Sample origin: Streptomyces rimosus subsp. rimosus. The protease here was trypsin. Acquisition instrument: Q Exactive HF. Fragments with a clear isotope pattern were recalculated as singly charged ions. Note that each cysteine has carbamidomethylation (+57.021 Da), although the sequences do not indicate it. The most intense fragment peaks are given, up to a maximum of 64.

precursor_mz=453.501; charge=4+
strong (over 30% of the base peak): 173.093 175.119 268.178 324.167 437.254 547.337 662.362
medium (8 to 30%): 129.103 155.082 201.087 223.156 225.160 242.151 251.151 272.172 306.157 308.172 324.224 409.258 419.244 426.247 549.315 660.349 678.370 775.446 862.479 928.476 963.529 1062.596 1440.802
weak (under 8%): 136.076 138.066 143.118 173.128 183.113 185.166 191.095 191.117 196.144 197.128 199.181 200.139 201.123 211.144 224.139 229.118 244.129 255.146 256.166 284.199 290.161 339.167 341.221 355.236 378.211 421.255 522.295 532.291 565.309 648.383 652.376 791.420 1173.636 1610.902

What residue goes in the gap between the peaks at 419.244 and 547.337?
The residue mass of lysine (K) is 128.095, which matches the gap of 128.093.

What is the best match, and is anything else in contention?
AEGLHLQVTSIDKFPR
Assignment confidence: confident, 99%
Competing matches: nothing close

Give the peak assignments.
ion	m/z
a2+	173.09
y1+	175.12
b2+	201.09
y2-NH3+	255.15
y2+	272.17
int GLH	308.17
int LQV	341.22
y3+	419.24
int GLHL	421.26
y4+	547.34
y11++	652.38
y5+	662.36
y6+	775.45
y7+	862.48
y8+	963.53
y9+	1062.60
y10-NH3+	1173.64
y12+	1440.80
y14+	1610.90

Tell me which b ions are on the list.
b2.